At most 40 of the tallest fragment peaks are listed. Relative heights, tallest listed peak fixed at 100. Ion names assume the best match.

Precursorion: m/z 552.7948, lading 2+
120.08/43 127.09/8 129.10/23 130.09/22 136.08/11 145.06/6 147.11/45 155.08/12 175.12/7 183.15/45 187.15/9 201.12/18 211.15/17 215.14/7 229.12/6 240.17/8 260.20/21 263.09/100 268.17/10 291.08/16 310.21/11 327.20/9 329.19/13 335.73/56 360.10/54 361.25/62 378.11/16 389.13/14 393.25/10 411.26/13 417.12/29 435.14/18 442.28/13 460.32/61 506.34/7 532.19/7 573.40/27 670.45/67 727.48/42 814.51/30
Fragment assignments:
147.11 y1+
260.20 y2+
361.25 y3+
460.32 y4+
573.40 y5+
670.45 y6+
335.73 y6++
727.48 y7+
814.51 y8+
291.08 b2+
378.11 b3+
435.14 b4+
532.19 b5+
129.10 y1-H2O+
130.09 y1-NH3+
360.10 b3-H2O+
417.12 b4-H2O+
263.09 a2+
127.09 internal GP-CO
145.06 internal SG
155.08 internal GP
183.15 internal PI-CO
187.15 internal TL-CO
201.12 internal VT
211.15 internal PI
215.14 internal TL
268.17 internal GPI
310.21 internal PIV
411.26 internal PIVT
120.08 imm. F
Suggested sequence: C[Pyro-carbamidomethyl]FSGPIVTLK [likely, 75%]
Measured neutral mass: 1103.575 Da

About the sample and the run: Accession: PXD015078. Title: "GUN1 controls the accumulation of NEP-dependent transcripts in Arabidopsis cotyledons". Sample: Arabidopsis thaliana. Conditions of this sample: strain: Col-0; genotype: wild type; material: seedlings (cotyledons); treatment: lincomycin; time: 6 days after sowing; extract: soluble protein fraction. Proteins were digested with trypsin. MS instrument: Q Exactive.